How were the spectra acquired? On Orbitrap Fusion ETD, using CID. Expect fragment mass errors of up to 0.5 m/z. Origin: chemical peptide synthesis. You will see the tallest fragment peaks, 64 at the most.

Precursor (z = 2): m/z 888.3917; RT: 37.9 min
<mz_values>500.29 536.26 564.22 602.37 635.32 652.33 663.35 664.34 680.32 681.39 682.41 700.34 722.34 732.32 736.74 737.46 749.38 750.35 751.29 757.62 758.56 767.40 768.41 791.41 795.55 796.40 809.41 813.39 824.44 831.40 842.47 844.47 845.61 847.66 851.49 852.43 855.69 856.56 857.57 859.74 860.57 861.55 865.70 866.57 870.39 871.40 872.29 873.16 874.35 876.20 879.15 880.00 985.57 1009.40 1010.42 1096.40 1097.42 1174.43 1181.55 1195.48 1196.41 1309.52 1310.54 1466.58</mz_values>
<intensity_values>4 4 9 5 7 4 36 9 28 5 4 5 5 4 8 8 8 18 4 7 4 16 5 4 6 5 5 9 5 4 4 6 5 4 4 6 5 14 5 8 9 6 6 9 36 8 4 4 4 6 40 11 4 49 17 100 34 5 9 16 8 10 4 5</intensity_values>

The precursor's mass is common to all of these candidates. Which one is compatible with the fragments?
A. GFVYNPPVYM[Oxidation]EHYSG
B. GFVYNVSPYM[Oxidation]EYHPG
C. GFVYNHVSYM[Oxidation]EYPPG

Option: B; peptide: GFVYNVSPYM[Oxidation]EYHPG. Per candidate, the matched b and y ions number 5 for A, 12 for B and 5 for C.

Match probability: 99%
Identified fragments:
  564.22 b5-NH3
  602.37 y5
  652.33 a6
  663.35 b6-NH3
  664.34 b6-NH3 isotope
  680.32 b6
  681.39 b6 isotope
  736.74 y12 2+
  749.38 b7-H2O or y6
  750.35 b7-NH3
  751.29 b7-NH3 isotope
  767.40 b7
  768.41 b7 isotope
  879.15 p-H2O 2+
  1009.40 y8
  1096.40 y9
  1097.42 y9 isotope
  1174.43 b10
  1195.48 y10
  1196.41 y10 isotope
  1309.52 y11
  1310.54 y11 isotope
  1466.58 b12